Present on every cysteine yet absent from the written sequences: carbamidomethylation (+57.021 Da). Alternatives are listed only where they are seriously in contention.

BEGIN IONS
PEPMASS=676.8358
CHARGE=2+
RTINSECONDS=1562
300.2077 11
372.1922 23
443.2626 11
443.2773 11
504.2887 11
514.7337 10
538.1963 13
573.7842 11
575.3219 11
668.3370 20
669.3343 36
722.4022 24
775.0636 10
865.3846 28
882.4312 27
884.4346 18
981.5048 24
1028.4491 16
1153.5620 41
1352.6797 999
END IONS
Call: KAGDVCFAEVTR (prob. 90%)
Modifications: only the fixed ones
Calculated mass: 1351.6554 Da
Precursor mass error: +1.2 ppm
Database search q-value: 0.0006
Precursor neutral mass: 1351.657 Da
Order not fixed by the main ion series: K1-D4, C6-F7, A8-R12
Interpreted peaks:
* 372.19 = b4+
* 575.32 = y5+
* 865.38 = y7-NH3+
* 882.43 = y7+

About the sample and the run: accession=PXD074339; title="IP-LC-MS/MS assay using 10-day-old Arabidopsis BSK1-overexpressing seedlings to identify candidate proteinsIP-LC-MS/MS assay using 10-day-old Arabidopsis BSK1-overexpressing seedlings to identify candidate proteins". Material from Arabidopsis thaliana was analysed. Sample details: material: seedlings; time: 10 days; extract: anti-GFP immunoprecipitation. Enzyme used for proteolysis: trypsin. Mass spectrometer: timsTOF Pro. Fragmentation method: CID.